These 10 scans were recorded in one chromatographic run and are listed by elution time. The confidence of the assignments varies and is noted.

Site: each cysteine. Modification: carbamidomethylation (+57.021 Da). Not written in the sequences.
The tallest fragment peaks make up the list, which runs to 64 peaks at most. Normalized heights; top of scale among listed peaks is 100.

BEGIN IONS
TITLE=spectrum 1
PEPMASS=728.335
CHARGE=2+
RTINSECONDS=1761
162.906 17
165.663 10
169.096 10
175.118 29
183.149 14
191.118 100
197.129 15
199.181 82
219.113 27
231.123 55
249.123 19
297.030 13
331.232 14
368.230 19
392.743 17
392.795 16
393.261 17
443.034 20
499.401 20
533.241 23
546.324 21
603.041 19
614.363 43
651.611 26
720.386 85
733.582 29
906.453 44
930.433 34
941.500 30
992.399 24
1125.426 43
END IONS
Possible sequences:
1) AFTDDGESSSGALAK | 90%
Theoretical neutral mass: 1454.6525 Da | Residues whose order the peaks leave open: A1-F2, T3-D5, G6-E7, S10-A12, L13-K15
Fragment annotation: [(191.118, "a2"), (720.386, "y8"), (906.453, "y10"), (1125.426, "b12"), (219.113, "b2"), (546.324, "y6"), (331.232, "y3")]

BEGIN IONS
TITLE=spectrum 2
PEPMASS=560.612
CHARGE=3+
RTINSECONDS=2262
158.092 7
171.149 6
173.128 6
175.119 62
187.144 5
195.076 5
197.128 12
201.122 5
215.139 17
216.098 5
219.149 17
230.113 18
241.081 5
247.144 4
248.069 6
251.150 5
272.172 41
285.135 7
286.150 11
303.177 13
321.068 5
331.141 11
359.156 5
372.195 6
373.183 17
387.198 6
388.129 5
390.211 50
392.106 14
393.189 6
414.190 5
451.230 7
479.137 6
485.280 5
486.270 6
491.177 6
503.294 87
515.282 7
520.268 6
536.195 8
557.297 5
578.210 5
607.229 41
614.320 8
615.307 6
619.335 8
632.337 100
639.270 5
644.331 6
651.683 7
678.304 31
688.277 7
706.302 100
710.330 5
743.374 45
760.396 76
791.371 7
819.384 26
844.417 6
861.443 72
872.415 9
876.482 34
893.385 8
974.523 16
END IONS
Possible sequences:
1) KSCCAVLTQELSQR | 99%
Theoretical neutral mass: 1678.8131 Da | Residues whose order the peaks leave open: K1-C4
Fragment annotation: [(706.302, "b6"), (632.337, "y5"), (503.294, "y4"), (760.396, "y6"), (861.443, "y7"), (175.119, "y1"), (390.211, "y3"), (743.374, "y6-17"), (607.229, "b5"), (678.304, "a6"), (819.384, "b7"), (230.113, "internal-TQ"), (373.183, "y3-17"), (215.139, "internal-LT"), (974.523, "y8"), (392.106, "internal-CCA"), (303.177, "y2"), (197.128, "internal-LT-18"), (286.150, "y2-17"), (331.141, "internal-CAV"), (614.320, "y5-18"), (536.195, "b4"), (158.092, "y1-17"), (491.177, "internal-CCAV"), (248.069, "internal-SC"), (479.137, "internal-SCCA"), (173.128, "internal-LS-28"), (486.270, "y4-17"), (372.195, "y3-18"), (844.417, "y7-17"), (615.307, "y5-17"), (187.144, "internal-LT-28"), (359.156, "internal-TQE"), (321.068, "internal-CC"), (485.280, "y4-18"), (216.098, "internal-SQ"), (201.122, "internal-LS")]

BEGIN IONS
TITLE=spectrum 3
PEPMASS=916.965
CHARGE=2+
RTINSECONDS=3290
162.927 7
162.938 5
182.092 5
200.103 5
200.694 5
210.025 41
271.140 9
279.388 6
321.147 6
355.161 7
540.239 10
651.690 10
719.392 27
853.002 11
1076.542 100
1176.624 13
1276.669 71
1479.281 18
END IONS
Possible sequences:
1) QAATNATVSAAQGAFTAPR | 90%
Theoretical neutral mass: 1831.9177 Da | Residues whose order the peaks leave open: Q1-A2, T4-A6, T7-V8, S9-Q12, G13-R19
Fragment annotation: [(1076.542, "y11"), (1276.669, "y13"), (719.392, "y7"), (540.239, "b6-17"), (271.140, "b3"), (355.161, "b4-17"), (182.092, "b2-18"), (200.103, "b2")]

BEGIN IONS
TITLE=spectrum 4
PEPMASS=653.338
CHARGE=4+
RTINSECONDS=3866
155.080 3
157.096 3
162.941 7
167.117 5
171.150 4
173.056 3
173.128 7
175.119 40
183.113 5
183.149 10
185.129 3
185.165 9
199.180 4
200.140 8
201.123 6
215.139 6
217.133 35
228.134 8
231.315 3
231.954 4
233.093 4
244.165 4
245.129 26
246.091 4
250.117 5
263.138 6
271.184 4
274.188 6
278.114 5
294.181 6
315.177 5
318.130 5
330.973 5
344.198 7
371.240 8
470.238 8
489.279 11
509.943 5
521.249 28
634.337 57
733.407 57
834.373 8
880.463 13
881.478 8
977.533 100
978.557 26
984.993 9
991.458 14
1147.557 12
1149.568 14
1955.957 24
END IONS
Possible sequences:
1) KMNLGVGAYRDDQGKPFVLSCVR | 90%
Theoretical neutral mass: 2609.3206 Da | Residues whose order the peaks leave open: K1-K15, S20-C21
Fragment annotation: [(977.533, "y8"), (733.407, "y6"), (634.337, "y5"), (175.119, "y1"), (217.133, "internal-PF-28"), (521.249, "y4"), (245.129, "internal-PF"), (880.463, "y7"), (200.140, "internal-NL-28"), (228.134, "internal-NL"), (470.238, "b4-17"), (344.198, "internal-PFV"), (173.128, "internal-LS-28"), (201.123, "internal-LS"), (274.188, "y2"), (183.113, "internal-LS-18"), (246.091, "internal-MN"), (157.096, "internal-GV")]

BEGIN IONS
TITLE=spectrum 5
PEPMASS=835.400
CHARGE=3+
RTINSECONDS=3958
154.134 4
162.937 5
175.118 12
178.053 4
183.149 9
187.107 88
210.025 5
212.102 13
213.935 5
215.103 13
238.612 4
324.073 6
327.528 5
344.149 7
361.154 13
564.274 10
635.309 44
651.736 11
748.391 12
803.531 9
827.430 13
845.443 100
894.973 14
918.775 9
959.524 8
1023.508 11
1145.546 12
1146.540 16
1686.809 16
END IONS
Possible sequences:
1) DVEDEETWIREKEPIASSTNR | 90%
Theoretical neutral mass: 2503.1827 Da | Residues whose order the peaks leave open: D1-V2, E5-E13, S17-N20
Fragment annotation: [(845.443, "y8"), (187.107, "a2"), (635.309, "y6"), (827.430, "y8-18"), (215.103, "b2"), (748.391, "y7"), (175.118, "y1"), (1145.546, "y19^2+"), (1023.508, "y17^2+"), (564.274, "y5"), (344.149, "b3")]

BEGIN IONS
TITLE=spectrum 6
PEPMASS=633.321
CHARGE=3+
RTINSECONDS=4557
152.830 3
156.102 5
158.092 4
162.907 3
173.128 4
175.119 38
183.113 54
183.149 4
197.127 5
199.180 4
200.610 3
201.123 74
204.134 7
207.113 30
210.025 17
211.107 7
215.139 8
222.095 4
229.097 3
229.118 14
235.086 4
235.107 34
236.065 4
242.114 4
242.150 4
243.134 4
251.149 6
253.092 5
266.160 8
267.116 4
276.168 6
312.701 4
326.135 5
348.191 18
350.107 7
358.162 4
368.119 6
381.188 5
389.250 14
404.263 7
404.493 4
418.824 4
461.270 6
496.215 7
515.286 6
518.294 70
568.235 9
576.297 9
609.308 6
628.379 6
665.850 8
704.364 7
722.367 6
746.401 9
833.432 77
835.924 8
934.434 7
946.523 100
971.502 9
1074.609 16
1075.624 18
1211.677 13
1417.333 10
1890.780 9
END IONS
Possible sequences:
1) EVDLDDHKLSLDELTR | 99%
Theoretical neutral mass: 1896.9429 Da | Residues whose order the peaks leave open: E1-V2, D3-D6, L11-D12
Fragment annotation: [(946.523, "y8"), (833.432, "y7"), (201.123, "a2"), (518.294, "y4"), (175.119, "y1"), (1074.609, "y9"), (389.250, "y3"), (229.118, "b2"), (1211.677, "y10"), (746.401, "y6"), (215.139, "internal-LT"), (266.160, "internal-HK"), (934.434, "b8-18"), (496.215, "internal-DDHK"), (211.107, "b2-18"), (368.119, "internal-DDH"), (276.168, "y2"), (326.135, "b3-18"), (381.188, "internal-DHK"), (197.127, "internal-LT-18"), (253.092, "internal-DH"), (243.134, "internal-EL"), (158.092, "y1-17"), (358.162, "internal-LDE")]

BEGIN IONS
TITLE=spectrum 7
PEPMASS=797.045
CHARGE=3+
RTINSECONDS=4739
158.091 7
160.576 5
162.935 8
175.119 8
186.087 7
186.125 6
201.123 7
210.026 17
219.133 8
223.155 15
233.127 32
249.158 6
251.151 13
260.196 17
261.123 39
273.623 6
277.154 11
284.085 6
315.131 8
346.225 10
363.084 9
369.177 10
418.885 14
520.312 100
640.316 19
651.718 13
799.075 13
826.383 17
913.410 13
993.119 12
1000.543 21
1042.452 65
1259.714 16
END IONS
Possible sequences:
1) HIIM[Oxidation]EEGSEILQGDEGDPYLK | 90%
Theoretical neutral mass: 2388.1155 Da | Residues whose order the peaks leave open: H1-I2, I3-E5, E6-G7, I10-D17, P18-Y19, L20-K21
Fragment annotation: [(520.312, "y4"), (1042.452, "b9"), (261.123, "internal-PY"), (233.127, "internal-PY-28"), (640.316, "b5"), (260.196, "y2"), (826.383, "b7"), (223.155, "a2"), (913.410, "b8"), (251.151, "b2"), (277.154, "internal-YL"), (346.225, "b3-18"), (186.087, "internal-QG"), (158.091, "internal-QG-28"), (249.158, "internal-YL-28")]

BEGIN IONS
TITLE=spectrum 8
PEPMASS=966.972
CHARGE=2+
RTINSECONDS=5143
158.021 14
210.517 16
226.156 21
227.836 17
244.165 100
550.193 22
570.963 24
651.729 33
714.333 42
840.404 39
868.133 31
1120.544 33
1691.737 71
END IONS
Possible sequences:
1) VLGFCHVLMPEDQYPK | 60%
Fragment annotation: [(244.165, "y2"), (714.333, "b6"), (1120.544, "y9"), (226.156, "y2-18")]

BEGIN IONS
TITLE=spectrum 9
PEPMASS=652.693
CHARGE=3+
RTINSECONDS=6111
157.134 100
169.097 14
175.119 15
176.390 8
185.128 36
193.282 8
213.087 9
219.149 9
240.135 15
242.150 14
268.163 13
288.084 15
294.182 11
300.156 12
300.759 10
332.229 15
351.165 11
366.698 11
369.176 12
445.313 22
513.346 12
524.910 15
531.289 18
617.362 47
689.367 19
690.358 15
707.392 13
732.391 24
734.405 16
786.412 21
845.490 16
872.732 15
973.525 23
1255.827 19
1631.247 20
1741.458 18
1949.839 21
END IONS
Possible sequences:
1) AIEGLSVEALGALDGDLKGK | 90%
Theoretical neutral mass: 1955.0575 Da | Residues whose order the peaks leave open: A1-I2, E3-L10, G11-L13, G15-D16, K18-K20
Fragment annotation: [(157.134, "a2"), (617.362, "y6"), (185.128, "b2"), (732.391, "y7"), (973.525, "y10"), (445.313, "y4"), (288.084, "internal-DGD"), (332.229, "y3"), (242.150, "internal-ALG"), (300.156, "internal-IEG"), (366.698, "y7^2+")]

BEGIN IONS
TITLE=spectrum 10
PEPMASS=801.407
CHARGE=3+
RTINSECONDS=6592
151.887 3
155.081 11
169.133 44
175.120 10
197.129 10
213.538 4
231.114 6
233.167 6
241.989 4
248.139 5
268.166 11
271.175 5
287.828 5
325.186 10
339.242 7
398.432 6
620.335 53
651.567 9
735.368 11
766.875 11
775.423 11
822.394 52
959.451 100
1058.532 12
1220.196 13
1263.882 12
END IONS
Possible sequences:
1) LGPVQFIDVGGNFVHSDGTISSR | 90%
Theoretical neutral mass: 2401.2026 Da | Residues whose order the peaks leave open: L1-P3, V4-D8, V9-F13, G18-S22
Fragment annotation: [(959.451, "y9"), (620.335, "y6"), (822.394, "y8"), (169.133, "internal-PV-28"), (1058.532, "y10"), (268.166, "b3"), (155.081, "internal-GP"), (766.875, "y15^2+"), (735.368, "y7"), (175.120, "y1"), (197.129, "internal-PV"), (325.186, "internal-PVQ")]

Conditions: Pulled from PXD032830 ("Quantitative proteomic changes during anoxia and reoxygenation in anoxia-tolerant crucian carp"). Recorded for this sample: organism: Carassius carassius. Digest: trypsin. The instrument used was Q Exactive.